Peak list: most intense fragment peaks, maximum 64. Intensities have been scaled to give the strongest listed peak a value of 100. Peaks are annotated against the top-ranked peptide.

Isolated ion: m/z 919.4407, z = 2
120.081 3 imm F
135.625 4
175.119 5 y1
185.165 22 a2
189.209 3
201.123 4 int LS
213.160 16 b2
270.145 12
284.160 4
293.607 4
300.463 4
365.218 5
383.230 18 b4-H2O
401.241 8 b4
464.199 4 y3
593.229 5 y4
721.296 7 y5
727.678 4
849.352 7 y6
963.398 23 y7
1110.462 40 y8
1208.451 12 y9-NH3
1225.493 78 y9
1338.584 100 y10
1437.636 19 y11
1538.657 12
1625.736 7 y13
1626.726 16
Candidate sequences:
- VLSTVLDFNQQEC(+57.02)ER (very high, 99%)
Elemental formula: C77H124N22O28S
Mass error: -0.4 ppm
Backbone bonds with an ion: 11 of 14
Source protein: Thyroid receptor-interacting protein 11-like isoform X1 (LOC113505488, A0A7E5WV30)
Precursor neutral mass: 1836.867 Da
Order taken from the database: V1-L2, S3-T4, C13-E14

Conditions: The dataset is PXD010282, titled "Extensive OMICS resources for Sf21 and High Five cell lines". Species listed for the study: Spodoptera frugiperda and Trichoplusia ni. Sample conditions: strain: High Five; material: cells; extract: tryptic peptides, high pH reversed-phase prefractionated; method: MaxQuant Andromeda peak list, HCD FTMS. The peptides come from proteins digested with trypsin. Fragment m/z values are singly charged equivalents where a charge could be assigned, and as recorded otherwise.